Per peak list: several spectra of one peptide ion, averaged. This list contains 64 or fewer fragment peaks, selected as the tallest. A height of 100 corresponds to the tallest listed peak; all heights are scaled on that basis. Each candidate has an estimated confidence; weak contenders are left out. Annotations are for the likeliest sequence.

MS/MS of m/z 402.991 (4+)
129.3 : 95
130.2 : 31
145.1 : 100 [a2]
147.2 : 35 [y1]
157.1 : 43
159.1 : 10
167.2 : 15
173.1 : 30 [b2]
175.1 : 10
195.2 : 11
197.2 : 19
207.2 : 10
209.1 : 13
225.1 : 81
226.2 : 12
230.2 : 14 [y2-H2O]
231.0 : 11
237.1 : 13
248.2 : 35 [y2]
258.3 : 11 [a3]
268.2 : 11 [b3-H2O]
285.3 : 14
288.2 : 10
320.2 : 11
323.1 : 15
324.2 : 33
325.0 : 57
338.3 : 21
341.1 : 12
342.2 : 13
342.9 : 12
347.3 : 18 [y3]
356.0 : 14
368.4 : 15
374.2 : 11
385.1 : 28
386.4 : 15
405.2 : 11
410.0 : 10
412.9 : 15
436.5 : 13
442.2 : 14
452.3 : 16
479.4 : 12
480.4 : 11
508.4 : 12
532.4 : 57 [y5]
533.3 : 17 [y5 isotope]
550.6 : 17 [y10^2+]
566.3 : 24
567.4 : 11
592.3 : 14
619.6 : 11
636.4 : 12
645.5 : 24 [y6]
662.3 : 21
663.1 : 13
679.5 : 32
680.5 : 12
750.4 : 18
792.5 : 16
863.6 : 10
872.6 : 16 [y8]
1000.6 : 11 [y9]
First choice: TAISHVQNLIKGVTK
Posterior probability: 0.99
Runners-up: none found
Modified residues: none | Molecular formula: C71H125N21O21 | Theoretical neutral mass: 1607.9359 Da | Matched intensity: 29% | Order taken from the database: T1-A2, I3-H5, N8-L9, K11-G12

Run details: The sample derives from Zea mays. MS/MS fragmentation: HCD. The fragment scans are low resolution (about ±0.5 m/z).